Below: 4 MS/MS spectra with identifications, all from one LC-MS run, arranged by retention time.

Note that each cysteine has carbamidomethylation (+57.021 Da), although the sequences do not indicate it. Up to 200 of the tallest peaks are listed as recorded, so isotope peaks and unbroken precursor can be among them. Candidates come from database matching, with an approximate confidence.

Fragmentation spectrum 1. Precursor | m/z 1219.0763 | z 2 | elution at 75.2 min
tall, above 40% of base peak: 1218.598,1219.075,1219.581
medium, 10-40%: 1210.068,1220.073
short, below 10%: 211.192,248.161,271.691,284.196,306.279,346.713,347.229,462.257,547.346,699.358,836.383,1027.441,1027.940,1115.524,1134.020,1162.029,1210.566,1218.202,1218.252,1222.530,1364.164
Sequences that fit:
1) IGLVGGSDQCKVEEQMGGEDVTK as its M+1 isotope, 0.90
Calculated mass: 2435.1308 Da; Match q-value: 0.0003; Order not shown by the fragments: G2-L3, G5-V12, E13-Q15, M16-E19, T22-K23
Peaks accounted for:
| m/z | ion |
|---|---|
| 1210.068 | precursor-NH3^2 |
| 1027.441 | y19^2 |
| 462.257 | y4 |
| 284.196 | b3 |
| 836.383 | y8 |
| 347.229 | y3 |
| 1027.940 | y19^2 iso1 |
| 1222.530 | y11 |
| 1162.029 | y22^2 |
| 248.161 | y2 |
| 1210.566 | precursor-NH3^2 iso1 |

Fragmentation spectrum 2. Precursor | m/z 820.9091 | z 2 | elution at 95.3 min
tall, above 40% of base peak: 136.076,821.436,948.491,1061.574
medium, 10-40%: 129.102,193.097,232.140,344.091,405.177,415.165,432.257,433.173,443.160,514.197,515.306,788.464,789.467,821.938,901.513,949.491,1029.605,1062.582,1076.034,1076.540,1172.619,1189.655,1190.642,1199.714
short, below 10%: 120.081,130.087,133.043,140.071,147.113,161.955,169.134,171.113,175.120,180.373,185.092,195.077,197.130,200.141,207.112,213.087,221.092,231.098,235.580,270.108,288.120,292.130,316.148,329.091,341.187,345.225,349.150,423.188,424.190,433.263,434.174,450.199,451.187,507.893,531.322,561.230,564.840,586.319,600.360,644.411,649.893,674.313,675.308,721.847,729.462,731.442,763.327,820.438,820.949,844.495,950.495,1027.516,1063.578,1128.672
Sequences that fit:
1) ETGYQLCGSLVSLGR as its M+1 isotope, 0.99
Calculated mass: 1638.8036 Da; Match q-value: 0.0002; Order not shown by the fragments: E1-T2
Peaks accounted for:
| m/z | ion |
|---|---|
| 136.076 | Imm-Y |
| 948.491 | y9 |
| 1061.574 | y10 |
| 432.257 | y4 |
| 1062.582 | y10 iso1 |
| 788.464 | y8 |
| 949.491 | y9 iso1 |
| 232.140 | y2 |
| 789.467 | y8 iso1 |
| 193.097 | internal-GY-CO |
| 433.173 | b4-H2O |
| 1172.619 | y11-NH3 |
| 561.230 | b5-H2O |
| 531.322 | y5 |
| 349.150 | internal-GYQ |
| 674.313 | b6-H2O |
| 950.495 | y9 iso2 |
| 288.120 | b3 |
| 133.043 | Imm-C(cam) |
| 345.225 | y3 |
| 731.442 | y7 |
| 1063.578 | y10 iso2 |
| 292.130 | internal-YQ |
| 175.120 | y1 |
| 213.087 | b2-H2O |
| 644.411 | y6 |
| 231.098 | b2 |
| 433.263 | y4 iso1 |
| 450.199 | internal-TGYQ |
| 423.188 | a4 |
| 270.108 | b3-H2O |
| 434.174 | b4-H2O iso1 |
| 586.319 | y11-H2O^2 |
| 221.092 | internal-GY |
| 675.308 | b6-NH3 |
| 171.113 | internal-LG |
| 451.187 | b4 |

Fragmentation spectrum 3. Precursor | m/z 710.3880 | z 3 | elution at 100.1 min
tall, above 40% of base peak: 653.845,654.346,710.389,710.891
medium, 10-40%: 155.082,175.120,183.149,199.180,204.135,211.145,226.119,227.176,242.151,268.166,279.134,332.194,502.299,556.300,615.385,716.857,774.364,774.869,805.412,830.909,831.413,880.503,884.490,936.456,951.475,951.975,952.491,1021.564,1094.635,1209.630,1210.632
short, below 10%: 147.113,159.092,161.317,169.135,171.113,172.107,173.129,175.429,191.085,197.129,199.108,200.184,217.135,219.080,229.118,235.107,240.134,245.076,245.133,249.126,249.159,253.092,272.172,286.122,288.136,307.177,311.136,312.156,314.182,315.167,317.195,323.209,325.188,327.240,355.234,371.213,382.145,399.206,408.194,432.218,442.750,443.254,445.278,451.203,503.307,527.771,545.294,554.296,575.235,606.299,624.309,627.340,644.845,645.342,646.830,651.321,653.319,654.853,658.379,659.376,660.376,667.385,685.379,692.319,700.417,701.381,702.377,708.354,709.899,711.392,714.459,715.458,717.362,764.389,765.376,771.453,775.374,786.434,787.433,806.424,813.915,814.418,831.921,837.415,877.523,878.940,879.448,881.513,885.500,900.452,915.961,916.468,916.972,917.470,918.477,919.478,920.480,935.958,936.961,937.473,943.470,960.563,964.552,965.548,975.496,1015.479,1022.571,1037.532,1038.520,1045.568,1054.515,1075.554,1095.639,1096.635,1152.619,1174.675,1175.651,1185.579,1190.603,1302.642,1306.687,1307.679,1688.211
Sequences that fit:
1) LIAGLLDNQDDSSKLLDAAR as its M+1 isotope, 0.90
Calculated mass: 2127.1172 Da; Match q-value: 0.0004; Order not shown by the fragments: N8-Q9, S12-K14
Peaks accounted for:
| m/z | ion |
|---|---|
| 199.180 | a2 |
| 951.975 | y18^2 iso1 |
| 951.475 | y18^2 |
| 830.909 | y15^2 |
| 831.413 | y15^2 iso1 |
| 227.176 | b2 |
| 774.364 | y14^2 |
| 774.869 | y14^2 iso1 |
| 242.151 | internal-IAG |
| 175.120 | y1 |
| 716.857 | y13^2 |
| 658.379 | y6 |
| 545.294 | y5 |
| 916.468 | y17^2 iso1 |
| 317.195 | y3 |
| 915.961 | y17^2 |
| 831.921 | y15^2 iso2 |
| 916.972 | y17^2 iso2 |
| 355.234 | b4 |
| 1190.603 | y11 |
| 878.940 | y16-NH3^2 |
| 775.374 | y14^2 iso2 |
| 765.376 | y14-H2O^2 |
| 432.218 | y4 |
| 960.563 | y9 |
| 879.448 | y16-NH3^2 iso1 |
| 327.240 | a4 |
| 1075.554 | y10 |
| 708.354 | y13-NH3^2 |
| 717.362 | y13^2 iso1 |
| 200.184 | a2 iso1 |
| 651.321 | y12-NH3^2 |

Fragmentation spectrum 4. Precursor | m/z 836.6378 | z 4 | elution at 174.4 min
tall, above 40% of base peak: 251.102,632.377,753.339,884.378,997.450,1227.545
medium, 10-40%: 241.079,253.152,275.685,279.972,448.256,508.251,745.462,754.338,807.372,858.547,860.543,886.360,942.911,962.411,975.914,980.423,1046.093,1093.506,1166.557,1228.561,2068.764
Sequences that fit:
1) SYIEEAESALATGTEYEGLVTEIMNMGFER as its M+3 isotope, 0.90
Calculated mass: 3339.5163 Da; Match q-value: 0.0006; Order not shown by the fragments: S1-Y2, I3-A9, A11-V20, T21-E22, N25-M26, G27-R30
Peaks accounted for:
| m/z | ion |
|---|---|
| 1227.545 | y10 |
| 884.378 | y7 |
| 753.339 | y6 |
| 251.102 | b2 |
| 997.450 | y8 |
| 508.251 | y4 |
| 962.411 | b9-H2O |
| 980.423 | b9 |
| 754.338 | y6 iso1 |
| 1093.506 | b10 |

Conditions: The sample derives from Nematostella vectensis. Digestion protease: trypsin. Mass spectrometer: Q Exactive. Fragmentation method: HCD.